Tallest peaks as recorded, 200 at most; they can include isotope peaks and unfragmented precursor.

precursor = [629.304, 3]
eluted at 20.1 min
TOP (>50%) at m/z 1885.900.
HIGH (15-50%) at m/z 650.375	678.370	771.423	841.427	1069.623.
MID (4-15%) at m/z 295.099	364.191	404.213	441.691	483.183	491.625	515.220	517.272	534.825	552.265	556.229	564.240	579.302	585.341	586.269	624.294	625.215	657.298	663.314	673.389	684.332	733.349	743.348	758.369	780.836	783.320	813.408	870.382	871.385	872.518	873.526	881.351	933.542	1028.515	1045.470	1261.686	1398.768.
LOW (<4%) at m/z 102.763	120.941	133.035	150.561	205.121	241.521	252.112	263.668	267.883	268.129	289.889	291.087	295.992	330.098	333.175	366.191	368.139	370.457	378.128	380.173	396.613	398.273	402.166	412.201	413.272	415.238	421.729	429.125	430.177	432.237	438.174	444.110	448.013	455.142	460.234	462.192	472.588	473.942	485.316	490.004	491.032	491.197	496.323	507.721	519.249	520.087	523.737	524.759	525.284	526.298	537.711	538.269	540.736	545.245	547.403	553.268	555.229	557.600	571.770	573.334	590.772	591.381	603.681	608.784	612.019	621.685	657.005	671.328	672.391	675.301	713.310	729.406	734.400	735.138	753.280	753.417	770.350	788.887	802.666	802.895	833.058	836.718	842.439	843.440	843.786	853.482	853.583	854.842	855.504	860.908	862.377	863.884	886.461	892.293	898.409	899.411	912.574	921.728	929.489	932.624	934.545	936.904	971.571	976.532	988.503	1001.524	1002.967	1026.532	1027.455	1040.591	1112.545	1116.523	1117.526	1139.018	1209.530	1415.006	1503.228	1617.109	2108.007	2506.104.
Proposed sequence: R[Methyl]GFGFVYFQNHDAADK
Est. probability: 85%
Explained intensity: 31% | Bond coverage: 9 of 15 | Source protein: Heterogeneous nuclear ribonucleoprotein A0 (HNRNPA0, Q13151)
Ions assigned: y3 = 333.175 | y4 = 404.213 | b4 = 432.237 | b5 = 579.302 | a6 = 650.375 | b6 = 678.370 | b11++ = 684.332 | y7 = 770.350 | b7 = 841.427 | y8 = 898.409 | y8 iso1 = 899.411 | b8 = 988.503 | y9-H2O = 1027.455 | y9 = 1045.470 | p = 1885.900

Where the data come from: Species in the dataset: Caenorhabditis elegans and Homo sapiens. The sample: strain: Flp-In T-REx 293 (HEK293-derived). Digestion: trypsin. Instrument of acquisition: timsTOF Pro.